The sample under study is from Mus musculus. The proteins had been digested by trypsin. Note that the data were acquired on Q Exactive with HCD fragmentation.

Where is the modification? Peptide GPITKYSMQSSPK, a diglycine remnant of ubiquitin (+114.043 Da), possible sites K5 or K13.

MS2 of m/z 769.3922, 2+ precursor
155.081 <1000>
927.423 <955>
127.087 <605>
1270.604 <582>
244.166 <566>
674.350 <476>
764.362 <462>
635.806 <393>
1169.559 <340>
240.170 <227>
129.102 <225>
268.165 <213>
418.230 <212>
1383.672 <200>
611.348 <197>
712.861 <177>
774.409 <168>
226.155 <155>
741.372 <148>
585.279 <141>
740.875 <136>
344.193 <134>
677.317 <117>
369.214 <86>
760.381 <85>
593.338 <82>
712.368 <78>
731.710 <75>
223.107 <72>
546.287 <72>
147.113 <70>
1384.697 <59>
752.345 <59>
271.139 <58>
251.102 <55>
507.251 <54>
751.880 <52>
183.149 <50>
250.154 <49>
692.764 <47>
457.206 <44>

The answer is K5, corresponding to GPITK(+114.04)YSMQSSPK. ion(s): y2 at 244.166, y7 at 764.362 and y8 at 927.423 | fits: K5 | does not fit: K13.

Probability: 0.90
Explained peaks:
127.087	a2
129.102	y1-H2O
147.113	y1
155.081	b2
223.107	internal-YS-CO
226.155	y2-H2O
240.170	a3
244.166	y2
250.154	b3-H2O
251.102	internal-YS
268.165	b3
344.193	internal-TK(+114.04)
369.214	b4
418.230	y4
507.251	internal-TK(+114.04)Y
546.287	y5
585.279	y9++
593.338	b5-H2O
611.348	b5
635.806	y10++
677.317	y6
740.875	y12++
741.372	y12++ 13C
760.381	p-H2O++
764.362	y7
774.409	b6
927.423	y8
1169.559	y9
1270.604	y10
1383.672	y11